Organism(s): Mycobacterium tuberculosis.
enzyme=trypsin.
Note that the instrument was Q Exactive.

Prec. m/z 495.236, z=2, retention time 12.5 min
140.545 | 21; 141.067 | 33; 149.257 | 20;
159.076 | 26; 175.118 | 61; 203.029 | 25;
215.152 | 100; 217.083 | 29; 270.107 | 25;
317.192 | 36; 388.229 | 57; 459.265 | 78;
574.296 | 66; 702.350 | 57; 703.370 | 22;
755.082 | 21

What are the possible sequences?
{"ASEQDAAAAR": "99%"}

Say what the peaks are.
b2-18: 141.067
b2: 159.076
y1: 175.118
internal SE: 217.083
b3-18: 270.107
y3: 317.192
y4: 388.229
y5: 459.265
y6: 574.296
y7: 702.350

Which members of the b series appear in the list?
b2.

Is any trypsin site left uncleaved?
Missed cleavages: none.

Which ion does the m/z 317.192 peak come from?
m/z 317.192, ion y3, the last 3 residues (AAR), charge 1+.